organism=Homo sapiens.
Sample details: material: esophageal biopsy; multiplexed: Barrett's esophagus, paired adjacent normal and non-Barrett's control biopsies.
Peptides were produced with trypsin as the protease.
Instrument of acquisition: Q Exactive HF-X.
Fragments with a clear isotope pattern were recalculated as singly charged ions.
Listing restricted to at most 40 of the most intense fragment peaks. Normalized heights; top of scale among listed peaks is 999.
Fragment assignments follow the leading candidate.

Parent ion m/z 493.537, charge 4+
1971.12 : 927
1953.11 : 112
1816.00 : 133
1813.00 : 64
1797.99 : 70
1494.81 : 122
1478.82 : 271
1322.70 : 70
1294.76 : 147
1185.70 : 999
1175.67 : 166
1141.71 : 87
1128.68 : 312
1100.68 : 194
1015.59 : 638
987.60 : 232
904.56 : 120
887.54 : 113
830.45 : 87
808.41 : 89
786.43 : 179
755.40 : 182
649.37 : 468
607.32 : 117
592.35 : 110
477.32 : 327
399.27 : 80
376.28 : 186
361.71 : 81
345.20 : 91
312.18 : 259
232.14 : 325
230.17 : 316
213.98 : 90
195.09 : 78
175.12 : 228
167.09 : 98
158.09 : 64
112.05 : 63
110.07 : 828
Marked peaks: 376.28 is y1 +K[TMT6plex] | 477.32 is y2 +T | 592.35 is y3 +D | 649.37 is y4 +G | 786.43 is y5 +H | 887.54 is b4 | 1015.59 is b5 +Q | 1128.68 is b6 +L | 1185.70 is b7 +G | 1494.81 is b10 +HGD | 987.60 is a5 | 1100.68 is a6 | 1971.12 is prec | 167.09 is int(GH-CO) | 195.09 is int(GH) | 110.07 is immonium H | 230.17 is whole tag
Leading candidate: [TMT6plex]-NEK[TMT6plex]GQLGHGDTK[TMT6plex] (99%)
Modified residues: a TMT 6/10/11-plex tag on the N-terminus, a TMT 6/10/11-plex tag on K3 and a TMT 6/10/11-plex tag on K12
Calculated mass: 1970.1154 Da
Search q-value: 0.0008
Protein: Protein RCC2 (RCC2, Q9P258)
Location: 177-188
Observed mass: 1970.119 Da
Order not fixed by the main ion series: N1-G4